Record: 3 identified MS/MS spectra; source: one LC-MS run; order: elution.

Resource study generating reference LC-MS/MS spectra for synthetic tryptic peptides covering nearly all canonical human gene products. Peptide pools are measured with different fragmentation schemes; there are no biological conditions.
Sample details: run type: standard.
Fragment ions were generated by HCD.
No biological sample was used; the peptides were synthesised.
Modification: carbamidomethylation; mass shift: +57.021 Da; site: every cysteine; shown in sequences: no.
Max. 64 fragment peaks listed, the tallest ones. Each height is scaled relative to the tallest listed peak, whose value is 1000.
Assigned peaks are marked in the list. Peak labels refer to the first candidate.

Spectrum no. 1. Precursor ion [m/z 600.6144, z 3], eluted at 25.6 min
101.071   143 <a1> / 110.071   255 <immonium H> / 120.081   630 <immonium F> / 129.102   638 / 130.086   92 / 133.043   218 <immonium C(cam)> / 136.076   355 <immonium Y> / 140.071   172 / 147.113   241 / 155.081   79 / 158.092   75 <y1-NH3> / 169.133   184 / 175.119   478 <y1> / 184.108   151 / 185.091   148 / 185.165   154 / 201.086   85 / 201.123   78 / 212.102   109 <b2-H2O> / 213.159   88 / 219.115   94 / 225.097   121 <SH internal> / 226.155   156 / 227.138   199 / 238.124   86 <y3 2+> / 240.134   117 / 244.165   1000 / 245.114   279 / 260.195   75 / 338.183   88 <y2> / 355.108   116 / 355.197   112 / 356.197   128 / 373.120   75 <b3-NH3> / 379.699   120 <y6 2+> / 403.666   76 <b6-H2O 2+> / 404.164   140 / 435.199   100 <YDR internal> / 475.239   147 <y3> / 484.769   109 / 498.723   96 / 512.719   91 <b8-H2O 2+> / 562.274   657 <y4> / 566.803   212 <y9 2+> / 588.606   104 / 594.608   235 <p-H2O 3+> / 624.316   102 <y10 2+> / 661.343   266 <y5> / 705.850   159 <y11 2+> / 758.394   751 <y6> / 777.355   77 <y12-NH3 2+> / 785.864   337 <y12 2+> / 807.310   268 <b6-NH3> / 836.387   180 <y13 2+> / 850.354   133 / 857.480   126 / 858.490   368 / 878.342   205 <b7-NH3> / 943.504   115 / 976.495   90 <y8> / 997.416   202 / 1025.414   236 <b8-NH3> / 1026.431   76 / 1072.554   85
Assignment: QTCYDRAFPVSHYR, confident, 99%
Modifications: only the fixed ones
Calculated mass: 1798.8209 Da
Precursor mass error: +0.2 ppm
Share of listed intensity explained: 54%
Backbone bonds with an ion: 12 of 13

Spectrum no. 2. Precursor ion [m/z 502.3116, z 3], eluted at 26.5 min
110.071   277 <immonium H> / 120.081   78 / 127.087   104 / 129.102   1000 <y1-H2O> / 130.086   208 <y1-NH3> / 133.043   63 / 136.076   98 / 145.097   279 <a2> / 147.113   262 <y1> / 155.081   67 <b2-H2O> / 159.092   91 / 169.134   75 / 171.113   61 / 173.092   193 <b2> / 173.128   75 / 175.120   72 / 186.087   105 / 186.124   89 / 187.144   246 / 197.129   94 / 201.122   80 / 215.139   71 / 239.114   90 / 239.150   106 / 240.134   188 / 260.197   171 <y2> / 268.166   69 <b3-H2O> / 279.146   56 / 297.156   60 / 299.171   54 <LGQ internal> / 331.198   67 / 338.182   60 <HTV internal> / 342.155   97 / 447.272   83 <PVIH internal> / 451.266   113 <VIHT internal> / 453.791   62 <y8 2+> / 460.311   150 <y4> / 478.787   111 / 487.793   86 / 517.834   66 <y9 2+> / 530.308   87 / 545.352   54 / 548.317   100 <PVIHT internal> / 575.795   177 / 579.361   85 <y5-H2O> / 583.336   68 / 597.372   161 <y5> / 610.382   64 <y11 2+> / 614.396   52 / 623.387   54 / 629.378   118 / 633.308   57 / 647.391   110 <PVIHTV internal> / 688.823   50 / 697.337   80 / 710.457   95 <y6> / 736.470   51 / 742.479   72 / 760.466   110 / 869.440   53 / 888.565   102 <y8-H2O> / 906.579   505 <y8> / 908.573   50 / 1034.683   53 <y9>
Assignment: ATLGQKPVIHTVLK, confident, 99%
Modifications: none
Calculated mass: 1503.9137 Da
Precursor mass error: -0.5 ppm
Share of listed intensity explained: 56%
Backbone bonds with an ion: 9 of 13

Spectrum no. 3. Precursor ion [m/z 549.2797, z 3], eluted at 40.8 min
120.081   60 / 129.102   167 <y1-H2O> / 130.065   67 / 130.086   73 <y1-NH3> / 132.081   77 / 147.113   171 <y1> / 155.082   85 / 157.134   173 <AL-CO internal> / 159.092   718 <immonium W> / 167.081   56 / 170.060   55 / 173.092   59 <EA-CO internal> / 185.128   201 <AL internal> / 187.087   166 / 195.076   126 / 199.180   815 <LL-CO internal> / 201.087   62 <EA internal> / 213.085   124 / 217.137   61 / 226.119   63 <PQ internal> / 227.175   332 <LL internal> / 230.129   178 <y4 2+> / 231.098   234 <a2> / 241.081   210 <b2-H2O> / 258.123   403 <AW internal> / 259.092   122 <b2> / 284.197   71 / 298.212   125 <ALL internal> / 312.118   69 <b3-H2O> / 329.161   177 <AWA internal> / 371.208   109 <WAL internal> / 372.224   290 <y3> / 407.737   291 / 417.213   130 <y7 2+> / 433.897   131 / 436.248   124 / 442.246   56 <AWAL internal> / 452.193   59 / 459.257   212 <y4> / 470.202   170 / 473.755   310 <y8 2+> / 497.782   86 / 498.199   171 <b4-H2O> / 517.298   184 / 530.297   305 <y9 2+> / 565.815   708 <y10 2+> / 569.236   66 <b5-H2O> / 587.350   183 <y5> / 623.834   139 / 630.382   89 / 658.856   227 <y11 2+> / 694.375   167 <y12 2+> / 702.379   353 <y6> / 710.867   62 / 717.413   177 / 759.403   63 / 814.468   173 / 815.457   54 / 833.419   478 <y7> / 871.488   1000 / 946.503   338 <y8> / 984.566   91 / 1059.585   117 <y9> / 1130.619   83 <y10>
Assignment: EEAWALLMDKSPQK, confident, 99%
Modifications: none
Calculated mass: 1644.8181 Da
Precursor mass error: -0.5 ppm
Share of listed intensity explained: 69%
Backbone bonds with an ion: 11 of 13